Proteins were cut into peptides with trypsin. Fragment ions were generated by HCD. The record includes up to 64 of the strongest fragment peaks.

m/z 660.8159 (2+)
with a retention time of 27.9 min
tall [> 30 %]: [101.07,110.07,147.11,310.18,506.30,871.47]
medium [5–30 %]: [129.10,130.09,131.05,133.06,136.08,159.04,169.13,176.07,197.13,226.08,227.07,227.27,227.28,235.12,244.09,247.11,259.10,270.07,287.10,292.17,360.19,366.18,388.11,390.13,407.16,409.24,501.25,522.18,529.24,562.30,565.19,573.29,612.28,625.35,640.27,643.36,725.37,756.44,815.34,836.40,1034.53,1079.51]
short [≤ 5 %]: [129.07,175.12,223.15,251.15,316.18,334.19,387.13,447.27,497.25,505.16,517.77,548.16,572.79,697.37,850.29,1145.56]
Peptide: [+43.0058]-DQYDLHPVYK (0.90)
Elemental formula: C60H85N15O19
Intensity explained: 76%
Bonds covered: 9 of 9
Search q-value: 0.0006
Peak identities: y1 = 147.11 | y2 = 310.18 | y3 = 409.24 | y4 = 506.30 | y5 = 643.36 | y6 = 756.44 | y7 = 871.47 | y8 = 1034.53 | y8++ = 517.77 | b1 = 159.04 | b2 = 287.10 | b4 = 565.19 | b6 = 815.34 | y1-H2O = 129.10 | y1-NH3 = 130.09 | y2-H2O = 292.17 | y9-NH3 = 1145.56 | y9-H2O++ = 572.79 | y9-NH3++ = 573.29 | b2-NH3 = 270.07 | b4-NH3 = 548.16 | a1 = 131.05 | a2 = 259.10 | internal PV-CO = 169.13 | internal PV = 197.13 | internal LH-CO = 223.15 | internal HP = 235.12 | internal LH = 251.15 | internal HPV = 334.19 | internal PVY = 360.19 | internal DLH = 366.18 | internal QYD = 407.16 | internal LHPV = 447.27 | internal HPVY = 497.25 | internal YDLH = 529.24 | immonium Q = 101.07 | immonium H = 110.07 | immonium Y = 136.08